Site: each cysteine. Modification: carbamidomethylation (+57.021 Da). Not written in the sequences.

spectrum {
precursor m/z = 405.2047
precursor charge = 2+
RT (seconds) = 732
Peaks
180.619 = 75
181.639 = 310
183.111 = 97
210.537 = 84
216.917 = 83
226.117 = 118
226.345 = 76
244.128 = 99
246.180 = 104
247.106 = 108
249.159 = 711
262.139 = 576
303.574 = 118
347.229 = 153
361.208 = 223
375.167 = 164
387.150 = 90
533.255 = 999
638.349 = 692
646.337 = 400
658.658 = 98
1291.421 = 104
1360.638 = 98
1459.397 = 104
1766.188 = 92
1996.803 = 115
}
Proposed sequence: YIGDVDK (firm)
Molecular formula: C36H56N8O13 | Precursor mass error: -2.3 ppm | Intensity explained: 53% | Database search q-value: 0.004 | Source protein: Cytochrome b5 (CYB5, P40312) | Protein positions: 73-79 | Order not shown by the fragments: G3-D4, D6-K7
Peak labels: y2 at 262.139, y3 at 361.208, y5 at 533.255, y6 at 646.337, y2-H2O at 244.128, a2 at 249.159, internal GDVD at 387.150

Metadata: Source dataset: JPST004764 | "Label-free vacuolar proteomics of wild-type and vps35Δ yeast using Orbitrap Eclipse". The sample was taken from Saccharomyces cerevisiae. Experimental condition: strain: BY4741; material: isolated vacuoles; genotype: vps35 deletion; time: stationary phase. The protease used was trypsin. For these measurements the instrument was Orbitrap Eclipse and fragmentation was done by HCD.